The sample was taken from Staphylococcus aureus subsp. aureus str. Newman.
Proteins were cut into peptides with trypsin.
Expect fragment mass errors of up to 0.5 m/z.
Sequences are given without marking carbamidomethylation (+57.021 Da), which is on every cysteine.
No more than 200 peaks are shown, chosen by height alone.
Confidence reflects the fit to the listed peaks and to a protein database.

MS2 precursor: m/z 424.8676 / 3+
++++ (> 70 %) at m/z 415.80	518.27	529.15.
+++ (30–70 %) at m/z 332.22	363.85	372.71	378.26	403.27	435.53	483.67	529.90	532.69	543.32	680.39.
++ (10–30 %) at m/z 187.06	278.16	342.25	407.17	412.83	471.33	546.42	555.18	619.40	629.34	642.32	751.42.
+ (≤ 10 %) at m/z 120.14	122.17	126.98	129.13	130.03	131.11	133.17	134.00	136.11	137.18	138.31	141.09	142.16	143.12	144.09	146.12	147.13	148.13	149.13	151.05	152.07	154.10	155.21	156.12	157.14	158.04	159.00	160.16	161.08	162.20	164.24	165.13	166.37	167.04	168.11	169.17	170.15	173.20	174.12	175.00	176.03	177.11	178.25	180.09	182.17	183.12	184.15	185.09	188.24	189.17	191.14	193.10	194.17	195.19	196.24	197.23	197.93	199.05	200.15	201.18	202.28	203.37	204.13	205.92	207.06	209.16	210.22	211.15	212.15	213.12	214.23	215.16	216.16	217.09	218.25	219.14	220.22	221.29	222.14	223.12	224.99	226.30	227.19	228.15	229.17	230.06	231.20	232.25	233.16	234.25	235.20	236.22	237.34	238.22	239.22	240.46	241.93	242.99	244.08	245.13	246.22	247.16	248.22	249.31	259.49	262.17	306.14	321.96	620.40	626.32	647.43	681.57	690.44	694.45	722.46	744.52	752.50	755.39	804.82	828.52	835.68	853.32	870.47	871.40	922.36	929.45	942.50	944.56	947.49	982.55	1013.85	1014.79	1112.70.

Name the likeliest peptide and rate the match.
YDHIPEDAFR[Label:13C(6)15N(4)]
Match confidence: 0.99

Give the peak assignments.
185.09 (y1+), 332.22 (y2+), 372.71 (y6++), 378.26 (b6++), 403.27 (y3+), 435.53 (b7++), 471.33 (b8++), 518.27 (y4+), 529.15 (b4+), 546.42 (y9-H2O++), 555.18 (y9++), 626.32 (b5+), 629.34 (y5-H2O+), 647.43 (y5+), 755.39 (b6+), 870.47 (b7+), 871.40 (b7+ iso1)

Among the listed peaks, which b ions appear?
b4, b5, b6, b7 and b8.

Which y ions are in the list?
y1, y2, y3, y4, y5, y6 and y9.

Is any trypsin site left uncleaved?
None present.